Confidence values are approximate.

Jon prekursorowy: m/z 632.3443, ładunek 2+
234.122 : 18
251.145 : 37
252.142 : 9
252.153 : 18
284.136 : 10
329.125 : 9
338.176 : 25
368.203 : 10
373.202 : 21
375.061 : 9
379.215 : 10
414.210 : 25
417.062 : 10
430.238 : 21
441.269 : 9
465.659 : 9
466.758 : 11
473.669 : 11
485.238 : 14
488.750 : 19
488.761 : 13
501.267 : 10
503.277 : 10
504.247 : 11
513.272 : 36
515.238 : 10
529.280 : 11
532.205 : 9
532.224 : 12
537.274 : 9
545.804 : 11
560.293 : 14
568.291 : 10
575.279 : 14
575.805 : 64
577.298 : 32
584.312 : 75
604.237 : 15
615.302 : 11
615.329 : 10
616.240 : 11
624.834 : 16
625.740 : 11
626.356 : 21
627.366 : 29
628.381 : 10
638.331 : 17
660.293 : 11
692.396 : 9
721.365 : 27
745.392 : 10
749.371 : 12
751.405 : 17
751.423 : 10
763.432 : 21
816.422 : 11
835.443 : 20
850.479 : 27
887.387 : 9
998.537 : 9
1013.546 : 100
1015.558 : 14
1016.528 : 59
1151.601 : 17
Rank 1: IHYVIHAPWK [99%]
Monoisotopic mass: 1262.6924 Da
Matched intensity: 34%
Peak assignments: {"430.238": "y3", "501.267": "y4", "638.331": "y5", "751.423": "y6", "850.479": "y7", "1013.546": "y8", "575.805": "y9 2+", "251.145": "b2", "414.210": "b3", "513.272": "b4", "626.356": "b5", "745.392": "b6-H2O", "373.202": "b6-H2O 2+"}

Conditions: The sample: organism: Macaca fascicularis; material: sperm. Proteolysis was carried out with trypsin. The measurements were made on timsTOF Pro.